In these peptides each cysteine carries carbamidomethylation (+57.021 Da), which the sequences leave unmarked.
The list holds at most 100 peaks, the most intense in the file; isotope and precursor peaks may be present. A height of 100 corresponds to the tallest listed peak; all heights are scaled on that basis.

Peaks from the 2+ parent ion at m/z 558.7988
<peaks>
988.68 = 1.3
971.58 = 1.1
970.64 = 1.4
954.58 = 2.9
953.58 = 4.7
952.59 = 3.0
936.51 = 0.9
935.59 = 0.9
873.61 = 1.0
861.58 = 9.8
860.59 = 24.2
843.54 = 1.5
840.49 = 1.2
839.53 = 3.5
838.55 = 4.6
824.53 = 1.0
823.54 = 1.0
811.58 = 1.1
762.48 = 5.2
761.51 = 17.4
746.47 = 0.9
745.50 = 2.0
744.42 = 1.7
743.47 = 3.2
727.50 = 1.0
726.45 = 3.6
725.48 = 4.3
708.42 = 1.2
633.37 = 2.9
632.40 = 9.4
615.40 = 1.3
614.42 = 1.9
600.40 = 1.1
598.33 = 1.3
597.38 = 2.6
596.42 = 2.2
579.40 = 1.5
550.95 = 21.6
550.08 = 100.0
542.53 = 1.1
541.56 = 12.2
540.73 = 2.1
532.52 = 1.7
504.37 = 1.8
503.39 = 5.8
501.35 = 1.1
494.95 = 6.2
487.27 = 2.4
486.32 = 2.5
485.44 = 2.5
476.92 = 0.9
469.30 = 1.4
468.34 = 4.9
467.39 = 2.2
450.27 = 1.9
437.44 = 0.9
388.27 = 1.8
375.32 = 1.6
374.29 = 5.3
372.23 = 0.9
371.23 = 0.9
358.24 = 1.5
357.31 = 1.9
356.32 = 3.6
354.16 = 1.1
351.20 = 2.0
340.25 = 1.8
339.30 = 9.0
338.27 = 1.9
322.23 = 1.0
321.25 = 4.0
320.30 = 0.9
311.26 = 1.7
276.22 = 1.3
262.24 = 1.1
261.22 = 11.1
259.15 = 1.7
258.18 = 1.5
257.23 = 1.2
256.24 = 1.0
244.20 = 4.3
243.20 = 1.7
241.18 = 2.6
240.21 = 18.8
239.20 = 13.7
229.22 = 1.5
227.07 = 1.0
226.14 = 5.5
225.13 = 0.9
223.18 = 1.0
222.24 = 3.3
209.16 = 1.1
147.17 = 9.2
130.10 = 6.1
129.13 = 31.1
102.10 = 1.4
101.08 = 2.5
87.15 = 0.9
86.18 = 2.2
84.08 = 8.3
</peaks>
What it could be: {"QKVEEELNK": "99%"}
PTMs: none
Precursor error: +0.7 ppm
Intensity explained: 68%
Backbone bonds with an ion: 8 of 8
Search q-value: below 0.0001
Species: Toxoplasma gondii
Precursor neutral mass: 1115.583 Da
Peaks accounted for: 147.17 y1 | 261.22 y2 | 374.29 y3 | 503.39 y4 | 632.40 y5 | 761.51 y6 | 860.59 y7 | 494.95 y8(2+) | 129.13 y1-18 | 244.20 y2-17 | 239.20 b2-18 | 240.21 b2-17 | 339.30 b3-17 | 467.39 b4-18 | 468.34 b4-17 | 596.42 b5-18 | 597.38 b5-17 | 725.48 b6-18 | 838.55 b7-18 | 952.59 b8-18 | 953.58 b8-17 | 101.08 a1 | 550.08 p-18(2+) | 86.18 Imm-L/I | 375.32 y3 M+1 | 469.30 b4-17 M+1 | 504.37 y4 M+1 | 598.33 b5-17 M+1 | 633.37 y5 M+1 | 762.48 y6 M+1 | 861.58 y7 M+1 | 954.58 b8-17 M+1

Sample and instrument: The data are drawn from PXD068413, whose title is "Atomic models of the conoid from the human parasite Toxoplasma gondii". Derived from Toxoplasma gondii. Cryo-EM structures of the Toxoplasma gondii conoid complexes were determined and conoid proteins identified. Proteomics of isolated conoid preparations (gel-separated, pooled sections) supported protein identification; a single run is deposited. The peptides come from proteins digested with trypsin. For these measurements the instrument was Orbitrap Eclipse. MS2 resolution: low (0.5 m/z tolerance).